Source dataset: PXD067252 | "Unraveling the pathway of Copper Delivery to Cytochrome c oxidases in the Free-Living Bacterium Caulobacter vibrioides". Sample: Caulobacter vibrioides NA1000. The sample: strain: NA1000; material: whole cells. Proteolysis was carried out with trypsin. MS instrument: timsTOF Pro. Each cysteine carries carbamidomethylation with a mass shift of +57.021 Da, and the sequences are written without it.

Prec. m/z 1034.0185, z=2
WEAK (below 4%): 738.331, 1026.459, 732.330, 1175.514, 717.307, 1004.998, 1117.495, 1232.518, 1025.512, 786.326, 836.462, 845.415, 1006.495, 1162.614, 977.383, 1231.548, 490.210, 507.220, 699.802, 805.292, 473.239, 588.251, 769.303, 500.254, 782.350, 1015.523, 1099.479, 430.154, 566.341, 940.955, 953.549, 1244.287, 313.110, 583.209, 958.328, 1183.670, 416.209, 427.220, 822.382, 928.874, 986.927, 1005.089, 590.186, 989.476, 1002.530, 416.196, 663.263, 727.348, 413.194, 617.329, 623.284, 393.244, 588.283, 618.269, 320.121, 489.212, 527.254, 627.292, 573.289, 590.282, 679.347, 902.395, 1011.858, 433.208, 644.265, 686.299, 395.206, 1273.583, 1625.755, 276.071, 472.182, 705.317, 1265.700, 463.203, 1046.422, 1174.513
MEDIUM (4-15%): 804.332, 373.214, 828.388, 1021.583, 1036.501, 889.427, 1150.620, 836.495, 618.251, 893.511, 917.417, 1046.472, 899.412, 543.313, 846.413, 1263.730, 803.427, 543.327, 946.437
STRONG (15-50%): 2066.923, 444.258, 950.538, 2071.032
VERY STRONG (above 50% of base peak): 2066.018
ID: TLDCQWIEAGGPPVVAPTR (confident)
Mods: only the fixed ones | Calculated mass: 2066.0255 Da | Mass error: -1.5 ppm | Intensity explained: 32% | Bond coverage: 10 of 18 | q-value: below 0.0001 | Protein: histidine kinase (CCNA_03272, A0A0H3CB79) | Organism: Caulobacter vibrioides
Explained peaks: {"y3": 373.214, "y4": 444.258, "y5": 543.327, "y8": 836.495, "y9": 893.511, "y10": 950.538, "y11": 1021.583, "y12": 1150.620, "y13": 1263.730, "b5": 618.251, "b6": 804.332, "b7": 917.417, "b8": 1046.472, "b9": 1117.495, "b10": 1174.513, "b11": 1231.548, "b4-H2O": 472.182, "b6-H2O": 786.326, "b7-H2O": 899.412, "b9-H2O": 1099.479, "a7": 889.427, "parent-NH3++": 1025.512}